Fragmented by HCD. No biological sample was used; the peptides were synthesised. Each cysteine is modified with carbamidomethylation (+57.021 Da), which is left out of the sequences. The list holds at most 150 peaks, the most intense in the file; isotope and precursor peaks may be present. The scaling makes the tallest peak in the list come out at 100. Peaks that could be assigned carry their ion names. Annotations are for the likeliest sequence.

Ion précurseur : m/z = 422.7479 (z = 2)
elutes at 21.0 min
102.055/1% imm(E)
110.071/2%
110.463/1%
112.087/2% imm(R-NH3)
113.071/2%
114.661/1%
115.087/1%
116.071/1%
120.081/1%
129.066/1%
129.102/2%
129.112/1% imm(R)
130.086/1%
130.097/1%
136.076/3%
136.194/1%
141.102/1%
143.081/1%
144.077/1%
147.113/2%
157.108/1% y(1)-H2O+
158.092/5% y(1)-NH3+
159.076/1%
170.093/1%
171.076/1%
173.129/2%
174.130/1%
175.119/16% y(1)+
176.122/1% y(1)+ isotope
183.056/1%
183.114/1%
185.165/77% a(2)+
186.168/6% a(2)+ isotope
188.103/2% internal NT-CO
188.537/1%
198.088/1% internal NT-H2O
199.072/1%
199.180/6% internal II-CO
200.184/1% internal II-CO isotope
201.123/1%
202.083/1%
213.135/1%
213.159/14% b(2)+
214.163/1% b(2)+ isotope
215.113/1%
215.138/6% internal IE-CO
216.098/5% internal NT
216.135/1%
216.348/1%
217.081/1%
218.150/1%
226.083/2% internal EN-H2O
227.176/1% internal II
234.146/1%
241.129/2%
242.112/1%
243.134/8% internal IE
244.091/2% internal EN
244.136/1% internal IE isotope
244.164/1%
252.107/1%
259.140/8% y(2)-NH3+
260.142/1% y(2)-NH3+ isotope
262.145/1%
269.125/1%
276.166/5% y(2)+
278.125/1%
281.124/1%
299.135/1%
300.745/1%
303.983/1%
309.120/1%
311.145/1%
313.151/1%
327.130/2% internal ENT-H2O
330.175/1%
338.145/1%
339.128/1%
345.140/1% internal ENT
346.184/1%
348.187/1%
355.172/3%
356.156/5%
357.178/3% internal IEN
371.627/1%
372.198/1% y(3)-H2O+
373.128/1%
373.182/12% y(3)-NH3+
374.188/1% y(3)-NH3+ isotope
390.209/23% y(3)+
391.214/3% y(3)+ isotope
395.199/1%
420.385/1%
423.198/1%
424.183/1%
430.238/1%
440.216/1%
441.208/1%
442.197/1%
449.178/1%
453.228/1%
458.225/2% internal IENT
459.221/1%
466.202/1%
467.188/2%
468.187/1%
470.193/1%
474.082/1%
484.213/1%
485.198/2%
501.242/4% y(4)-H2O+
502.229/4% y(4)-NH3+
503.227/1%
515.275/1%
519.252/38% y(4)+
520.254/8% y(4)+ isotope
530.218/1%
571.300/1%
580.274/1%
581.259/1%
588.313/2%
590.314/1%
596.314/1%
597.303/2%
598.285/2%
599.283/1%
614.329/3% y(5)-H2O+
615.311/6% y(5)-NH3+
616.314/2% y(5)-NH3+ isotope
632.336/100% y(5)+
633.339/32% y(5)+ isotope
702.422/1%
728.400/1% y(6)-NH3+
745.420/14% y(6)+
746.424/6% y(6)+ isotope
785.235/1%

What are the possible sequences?
VIIENTR
Certainty: 99%

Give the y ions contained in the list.
y1, y2, y3, y4, y5 and y6.

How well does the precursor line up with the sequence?
By calculation the m/z is 422.7480, which means an error of -0.2 ppm.